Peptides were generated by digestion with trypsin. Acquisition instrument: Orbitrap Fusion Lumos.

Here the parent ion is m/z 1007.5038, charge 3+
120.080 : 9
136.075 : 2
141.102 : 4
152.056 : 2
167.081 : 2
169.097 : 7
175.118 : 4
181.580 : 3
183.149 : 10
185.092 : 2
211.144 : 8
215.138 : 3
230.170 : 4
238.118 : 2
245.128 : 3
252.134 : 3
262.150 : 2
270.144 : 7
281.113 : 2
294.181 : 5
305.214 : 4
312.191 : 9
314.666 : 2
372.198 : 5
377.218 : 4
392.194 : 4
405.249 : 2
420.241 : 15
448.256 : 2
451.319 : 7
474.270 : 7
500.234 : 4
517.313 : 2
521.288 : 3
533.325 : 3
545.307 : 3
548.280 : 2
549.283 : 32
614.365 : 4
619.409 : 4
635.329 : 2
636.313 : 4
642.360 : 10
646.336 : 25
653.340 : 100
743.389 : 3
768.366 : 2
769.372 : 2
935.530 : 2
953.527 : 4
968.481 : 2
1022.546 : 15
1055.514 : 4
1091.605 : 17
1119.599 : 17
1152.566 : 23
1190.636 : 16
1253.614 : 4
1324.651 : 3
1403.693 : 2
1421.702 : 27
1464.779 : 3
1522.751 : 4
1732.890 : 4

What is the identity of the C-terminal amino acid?
Arginine [R].

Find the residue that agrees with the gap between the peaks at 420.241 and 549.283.
A residue mass of 129.043, that of glutamate (E), matches the observed gap of 129.042.

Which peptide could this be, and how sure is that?
[TMTpro]-DEPPPLS[Phospho]PAPLTPATPSSLDPFFSR
ID confidence: 99%
Alternative assignments: none in contention

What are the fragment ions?
175.12 (y1), 262.15 (y2), 653.34 (y5), 768.37 (y6), 968.48 (y8), 1055.51 (y9), 1152.57 (y10), 1253.61 (y11), 1324.65 (y12), 1421.70 (y13), 1522.75 (y14), 1732.89 (y16), 420.24 (b1), 549.28 (b2), 646.34 (b3), 743.39 (b4), 953.53 (b6), 392.19 (y3-NH3), 635.33 (y5-H2O), 636.31 (y5-NH3), 1403.69 (y13-H2O), 1022.55 (b7-H3PO4), 1119.60 (b8-H3PO4), 1190.64 (b9-H3PO4), 521.29 (a2), 141.10 (int(PA-CO)), 167.08 (int(PS-H2O)), 169.10 (int(PA)), 183.15 (int(PL-CO)), 185.09 (int(PS)), 211.14 (int(PL)), 215.14 (int(LT)), 245.13 (int(PF)), 252.13 (int(TPA-H2O)), 270.14 (int(TPA)), 294.18 (int(PLT-H2O)), 312.19 (int(PLT)), 405.25 (int(PPPL)), 500.23 (int(PSSLD)), 120.08 (imm(F)), 305.21 (tag ion)

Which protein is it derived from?
E3 ubiquitin-protein ligase HUWE1 (Huwe1, Q7TMY8), residues 3916 to 3940.

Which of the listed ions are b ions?
b1, b2, b3, b4 and b6.